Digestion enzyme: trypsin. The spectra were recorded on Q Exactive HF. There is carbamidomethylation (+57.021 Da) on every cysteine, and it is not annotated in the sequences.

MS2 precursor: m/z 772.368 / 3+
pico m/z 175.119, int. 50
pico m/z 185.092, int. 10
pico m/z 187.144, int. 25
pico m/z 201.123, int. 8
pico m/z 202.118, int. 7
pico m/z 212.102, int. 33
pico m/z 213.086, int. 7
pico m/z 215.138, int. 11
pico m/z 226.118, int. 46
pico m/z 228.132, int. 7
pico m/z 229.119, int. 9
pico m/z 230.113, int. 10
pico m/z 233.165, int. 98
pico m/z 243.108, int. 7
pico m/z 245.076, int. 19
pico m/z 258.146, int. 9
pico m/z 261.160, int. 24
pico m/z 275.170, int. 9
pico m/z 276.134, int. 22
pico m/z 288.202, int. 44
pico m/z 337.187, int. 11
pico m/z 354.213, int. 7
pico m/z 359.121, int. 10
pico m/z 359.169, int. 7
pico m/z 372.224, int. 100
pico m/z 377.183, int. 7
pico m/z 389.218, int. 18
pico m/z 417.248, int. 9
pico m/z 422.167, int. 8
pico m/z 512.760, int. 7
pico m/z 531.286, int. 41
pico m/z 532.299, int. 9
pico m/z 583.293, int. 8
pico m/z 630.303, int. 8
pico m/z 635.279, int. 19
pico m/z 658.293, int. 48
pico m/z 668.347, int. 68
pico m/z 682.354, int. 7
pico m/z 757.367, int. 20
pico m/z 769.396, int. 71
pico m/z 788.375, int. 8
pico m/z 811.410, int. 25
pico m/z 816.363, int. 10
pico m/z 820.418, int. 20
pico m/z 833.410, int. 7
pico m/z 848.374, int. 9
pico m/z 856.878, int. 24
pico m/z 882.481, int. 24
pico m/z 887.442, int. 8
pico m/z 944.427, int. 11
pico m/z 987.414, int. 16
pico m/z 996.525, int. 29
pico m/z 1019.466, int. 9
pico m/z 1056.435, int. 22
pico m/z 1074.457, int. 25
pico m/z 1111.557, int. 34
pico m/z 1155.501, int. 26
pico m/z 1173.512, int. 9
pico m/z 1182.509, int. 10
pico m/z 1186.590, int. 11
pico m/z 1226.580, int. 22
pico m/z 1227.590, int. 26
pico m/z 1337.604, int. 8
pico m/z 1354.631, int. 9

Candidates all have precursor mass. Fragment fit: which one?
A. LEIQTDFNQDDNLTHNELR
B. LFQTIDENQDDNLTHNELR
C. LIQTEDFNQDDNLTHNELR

Candidate B: LFQTIDENQDDNLTHNELR.

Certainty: confident
Assigned peaks:
y_1: 175.119
y_2: 288.202
y_3: 417.248
y_4: 531.286
y_5: 668.347
y_6: 769.396
y_7: 882.481
y_8: 996.525
y_9: 1111.557
y_10: 1226.580
y_11: 1354.631
y_14++: 856.878
b_2: 261.160
b_3: 389.218
y_11-NH3: 1337.604
y_14-NH3++: 848.374
y_17-NH3++: 1019.466
b_8-NH3: 944.427
a_2: 233.165
int. TI-CO: 187.144
int. ID-CO: 201.123
int. QT-CO: 202.118
int. QT-H2O: 212.102
int. TI: 215.138
int. NL: 228.132
int. ID: 229.119
int. QT: 230.113
int. NQ: 243.108
int. DE: 245.076
int. FQ: 276.134
int. DEN: 359.121
int. FQT-H2O: 359.169
int. FQT: 377.183
y_10 isotope: 1227.590